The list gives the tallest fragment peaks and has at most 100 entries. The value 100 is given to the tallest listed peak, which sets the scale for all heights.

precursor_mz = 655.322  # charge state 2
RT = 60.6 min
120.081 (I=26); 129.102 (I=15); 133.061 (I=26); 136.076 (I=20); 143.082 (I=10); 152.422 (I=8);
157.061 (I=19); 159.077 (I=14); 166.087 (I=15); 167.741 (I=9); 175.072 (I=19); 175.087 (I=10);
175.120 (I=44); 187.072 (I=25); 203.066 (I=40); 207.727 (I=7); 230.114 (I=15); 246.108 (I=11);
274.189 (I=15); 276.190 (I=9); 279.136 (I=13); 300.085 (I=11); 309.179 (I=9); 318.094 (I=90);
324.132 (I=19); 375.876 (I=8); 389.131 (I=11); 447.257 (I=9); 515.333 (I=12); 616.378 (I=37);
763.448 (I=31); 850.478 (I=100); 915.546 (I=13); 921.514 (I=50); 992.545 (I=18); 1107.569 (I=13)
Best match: SDDAASFTQLVR, probability 99%
Mods: none
Monoisotopic mass: 1308.6310 Da
Explained intensity: 73%
Bond coverage: 9 of 11
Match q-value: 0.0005
Organism: Salpingoeca rosetta
Precursor neutral mass: 1308.629 Da
Explained peaks:
120.08	immonium F
143.08	internal-AA
159.08	internal-AS
175.07	a2
175.12	y1
187.07	internal-DA
203.07	b2
230.11	internal-TQ
274.19	y2
300.09	b3-H2O
318.09	b3
389.13	b4
515.33	y4
616.38	y5
763.45	y6
850.48	y7
921.51	y8
992.55	y9
1107.57	y10

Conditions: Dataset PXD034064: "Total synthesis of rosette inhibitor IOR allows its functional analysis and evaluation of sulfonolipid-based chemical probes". Protease used: trypsin.